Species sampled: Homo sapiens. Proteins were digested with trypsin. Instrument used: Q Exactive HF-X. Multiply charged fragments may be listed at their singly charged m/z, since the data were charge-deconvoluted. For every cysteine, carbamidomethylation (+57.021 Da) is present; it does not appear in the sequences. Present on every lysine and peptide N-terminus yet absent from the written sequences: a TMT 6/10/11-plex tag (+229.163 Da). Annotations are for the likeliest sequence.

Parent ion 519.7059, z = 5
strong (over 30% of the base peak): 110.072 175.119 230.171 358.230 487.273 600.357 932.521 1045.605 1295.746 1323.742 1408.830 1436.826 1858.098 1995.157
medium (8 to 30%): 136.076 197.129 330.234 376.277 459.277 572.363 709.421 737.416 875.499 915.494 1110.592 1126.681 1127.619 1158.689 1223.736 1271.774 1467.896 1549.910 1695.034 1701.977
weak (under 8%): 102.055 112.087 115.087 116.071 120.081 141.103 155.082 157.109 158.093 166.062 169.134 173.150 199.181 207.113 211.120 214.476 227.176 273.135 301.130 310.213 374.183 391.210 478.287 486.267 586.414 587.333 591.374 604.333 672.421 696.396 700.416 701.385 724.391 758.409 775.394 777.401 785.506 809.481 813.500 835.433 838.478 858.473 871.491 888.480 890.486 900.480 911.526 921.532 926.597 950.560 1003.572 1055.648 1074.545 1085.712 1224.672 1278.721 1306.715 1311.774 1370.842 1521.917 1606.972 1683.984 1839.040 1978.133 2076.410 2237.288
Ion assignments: 1858.098: y14, 487.273: b2, 110.072: imm H, 932.521: y6, 175.119: y1, 1045.605: y7, 1323.742: b9, 1995.157: y15, 1436.826: b10, 600.357: b3, 1295.746: a9, 230.171: tag ion, 358.230: b1, 1408.830: a10, 1158.689: y8, 1695.034: y13, 737.416: b4, 459.277: a2, 1467.896: y11, 1110.592: b7-NH3, 1549.910: b11, 875.499: y5, 136.076: imm Y, 572.363: a3, 1271.774: y9, 330.234: a1, 1127.619: b7, 915.494: y6-NH3, 197.129: int(PV), 709.421: a4, 169.134: int(PV-CO), 102.055: imm E, 1521.917: a11, 391.210: int(YAR), 1306.715: b9-NH3, 310.213: int(PVI), 112.087: imm R-NH3, 301.130: int(HY), 273.135: int(HY-CO), 701.385: int(PMKD), 199.181: int(II-CO), 858.473: y5-NH3, 900.480: b5, 604.333: int(MKD), 158.093: y1-NH3, 1978.133: y15-NH3, 1224.672: b8, 2237.288: y17, 1370.842: y10, 1606.972: y12-NH3, 486.267: b6^2, 157.109: y1-H2O, 227.176: int(II), 155.082: int(GP)
Sequences that fit:
* QEIHYARPVIILGPMKDR	very strong, 99%
Modifications: only the fixed ones
Formula: C112[13C]8H198N30[15N]2O29S
Monoisotopic mass: 2593.4932 Da
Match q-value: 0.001
Protein match: Disks large homolog 3 (DLG3, Q92796)
Protein positions: 622-639